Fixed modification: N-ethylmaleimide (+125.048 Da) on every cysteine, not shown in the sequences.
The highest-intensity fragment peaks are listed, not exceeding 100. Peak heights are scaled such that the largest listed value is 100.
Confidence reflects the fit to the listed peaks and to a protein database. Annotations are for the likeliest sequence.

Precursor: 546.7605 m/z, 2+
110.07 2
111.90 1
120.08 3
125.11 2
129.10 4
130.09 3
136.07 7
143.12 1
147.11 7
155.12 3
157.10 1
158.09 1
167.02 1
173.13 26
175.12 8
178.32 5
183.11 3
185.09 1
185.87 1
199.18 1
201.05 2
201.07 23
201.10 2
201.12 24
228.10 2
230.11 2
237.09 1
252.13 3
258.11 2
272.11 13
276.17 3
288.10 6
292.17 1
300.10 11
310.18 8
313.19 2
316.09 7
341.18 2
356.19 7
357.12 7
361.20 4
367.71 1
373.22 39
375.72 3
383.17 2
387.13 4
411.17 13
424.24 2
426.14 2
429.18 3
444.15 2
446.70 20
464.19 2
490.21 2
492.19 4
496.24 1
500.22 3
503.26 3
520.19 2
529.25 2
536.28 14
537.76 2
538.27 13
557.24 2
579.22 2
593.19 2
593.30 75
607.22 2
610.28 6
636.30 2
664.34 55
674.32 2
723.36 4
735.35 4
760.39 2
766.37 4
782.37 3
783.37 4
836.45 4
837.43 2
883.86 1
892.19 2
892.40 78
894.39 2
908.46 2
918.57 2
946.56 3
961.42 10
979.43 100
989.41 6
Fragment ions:
| m/z | ion |
|---|---|
| 979.43 | y8 |
| 892.40 | y7 |
| 593.30 | y5 |
| 664.34 | y6 |
| 373.22 | y3 |
| 173.13 | a2 |
| 201.12 | b2 |
| 446.70 | y7 2+ |
| 536.28 | y4 |
| 411.17 | b3-H2O |
| 272.11 | int(CA-CO) |
| 300.10 | int(CA) |
| 961.42 | y8-H2O |
| 175.12 | y1 |
| 316.09 | int(SC) |
| 136.07 | immonium Y |
| 356.19 | y3-NH3 |
| 357.12 | int(CAG) |
| 288.10 | int(SC-CO) |
| 387.13 | int(SCA) |
| 429.18 | b3 |
| 183.11 | b2-H2O |
| 500.22 | b4 |
| 276.17 | y2 |
| 444.15 | int(SCAG) |
| 557.24 | b5 |
| 537.76 | p-H2O 2+ |
| 520.19 | int(CAGY) |
| 158.09 | y1-NH3 |
Candidate: ISCAGYPTR (very high, 99%)
Modifications: only the fixed ones
Theoretical neutral mass: 1091.5070 Da
Precursor mass error: -0.5 ppm
Explained intensity: 74%
Backbone bonds with an ion: 8 of 8
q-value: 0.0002
Order not shown by the fragments: none

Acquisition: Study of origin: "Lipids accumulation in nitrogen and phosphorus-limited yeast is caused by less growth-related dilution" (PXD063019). Species listed for the study: Yarrowia lipolytica and Rhodotorula toruloides. Conditions of this sample: strain: IFO0880; material: cells; method: label-free data-dependent acquisition, Orbitrap Fusion Lumos. Protease: trypsin. Fragmentation | HCD.